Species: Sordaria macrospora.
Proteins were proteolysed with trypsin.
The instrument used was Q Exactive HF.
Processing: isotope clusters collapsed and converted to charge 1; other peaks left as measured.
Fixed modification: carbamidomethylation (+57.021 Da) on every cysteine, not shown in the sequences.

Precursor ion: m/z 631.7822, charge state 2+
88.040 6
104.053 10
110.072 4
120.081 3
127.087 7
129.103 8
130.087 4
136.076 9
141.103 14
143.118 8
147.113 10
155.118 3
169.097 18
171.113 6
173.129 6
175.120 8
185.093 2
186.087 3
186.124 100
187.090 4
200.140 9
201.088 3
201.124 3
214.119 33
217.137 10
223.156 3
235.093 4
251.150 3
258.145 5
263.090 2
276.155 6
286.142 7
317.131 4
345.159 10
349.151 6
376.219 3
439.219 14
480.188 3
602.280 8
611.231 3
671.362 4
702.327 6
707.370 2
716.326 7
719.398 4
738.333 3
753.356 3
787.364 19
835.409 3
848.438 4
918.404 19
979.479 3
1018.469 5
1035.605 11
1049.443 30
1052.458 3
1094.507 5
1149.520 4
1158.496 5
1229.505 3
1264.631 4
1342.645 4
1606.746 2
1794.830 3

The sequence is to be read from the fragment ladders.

The precursor ion (m/z 631.7822, charge 2+) has a neutral mass of 1261.550 Da.

From the C-terminus, the y series, with water plus one proton (19.018) as its origin:
y1 147.113: +128.095 = K
y2 276.155: +129.042 = E
y3 439.219: +163.064 = Y
y4 602.280: +163.061 = Y
y5 716.326: +114.046 = N
y6 787.364: +71.038 = A
y7 918.404: +131.040 = M
y8 1049.443: +131.039 = M
Step from the final y ion to the whole peptide (MH+): 213.11 = a gap that could be G + R, or N + V

b ions read from the N-terminal end; the starting point is a proton (1.007):
b2 214.119: +213.112 = a gap that could be G + R, or N + V
b3 345.159: +131.040 = M

Putting the steps together: {213.112}MMANYYEK. This is not a full sequence.

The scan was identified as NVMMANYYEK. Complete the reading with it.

213.112 = NV (calculated 213.111)
Whole peptide: calculated 1261.547 Da, measured 1261.550.

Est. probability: 0.99
Peak annotations: 104.05 = immonium M | 129.10 = y1-H2O | 130.09 = y1-NH3 | 136.08 = immonium Y | 147.11 = y1 | 186.09 = internal AN | 186.12 = a2 | 214.12 = b2 | 235.09 = internal MM-CO | 258.15 = y2-H2O | 263.09 = internal MM | 276.16 = y2 | 317.13 = internal MAN | 345.16 = b3 | 349.15 = internal ANY | 439.22 = y3 | 480.19 = internal MANY | 602.28 = y4 | 716.33 = y5 | 787.36 = y6 | 918.40 = y7 | 1049.44 = y8